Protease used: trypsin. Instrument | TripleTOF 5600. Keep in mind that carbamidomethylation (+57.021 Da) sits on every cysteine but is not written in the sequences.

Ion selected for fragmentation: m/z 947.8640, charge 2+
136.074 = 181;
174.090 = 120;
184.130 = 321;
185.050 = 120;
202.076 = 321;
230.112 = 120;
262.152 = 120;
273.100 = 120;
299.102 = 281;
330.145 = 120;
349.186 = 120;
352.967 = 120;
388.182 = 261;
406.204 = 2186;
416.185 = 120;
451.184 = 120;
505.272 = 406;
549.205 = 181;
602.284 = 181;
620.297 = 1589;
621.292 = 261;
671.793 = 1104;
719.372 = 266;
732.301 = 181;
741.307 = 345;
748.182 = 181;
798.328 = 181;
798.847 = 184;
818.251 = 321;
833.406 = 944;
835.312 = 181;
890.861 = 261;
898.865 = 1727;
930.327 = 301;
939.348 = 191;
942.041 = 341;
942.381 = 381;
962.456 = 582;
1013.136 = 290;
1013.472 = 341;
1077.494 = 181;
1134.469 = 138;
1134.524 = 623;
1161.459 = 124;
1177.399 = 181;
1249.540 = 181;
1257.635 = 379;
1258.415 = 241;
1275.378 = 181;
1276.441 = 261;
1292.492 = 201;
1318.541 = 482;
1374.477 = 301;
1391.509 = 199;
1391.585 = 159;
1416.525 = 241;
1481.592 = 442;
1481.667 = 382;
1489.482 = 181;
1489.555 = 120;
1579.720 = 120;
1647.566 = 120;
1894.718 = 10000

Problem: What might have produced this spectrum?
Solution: NSNYS(+79.97)DGDENVDVGSSR
Confidence in the match: 90%

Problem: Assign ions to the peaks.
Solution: 136.074 imm Y, 174.090 a2, 262.152 y2, 299.102 b3-NH3, 349.186 y3, 406.204 y4, 505.272 y5, 602.284 y6-H2O, 620.297 y6, 719.372 y7, 741.307 y14-H3PO4++, 798.328 y15-H3PO4++, 818.251 b7, 833.406 y8, 898.865 prec-H3PO4++, 939.348 prec-NH3++, 962.456 y9, 1077.494 y10, 1134.524 y11, 1249.540 y12, 1292.492 b12-H3PO4, 1318.541 y13-H3PO4, 1391.509 b13-H3PO4, 1416.525 y13, 1481.592 y14-H3PO4, 1489.482 b13, 1894.718 prec

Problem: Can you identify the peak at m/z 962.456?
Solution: Ion: y9. m/z: 962.456. Corresponds to the last 9 residues (ENVDVGSSR), charge 1+.

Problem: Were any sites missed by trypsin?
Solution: No.

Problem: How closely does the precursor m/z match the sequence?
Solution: Theoretical m/z = 947.8580, thus error = +6.4 ppm.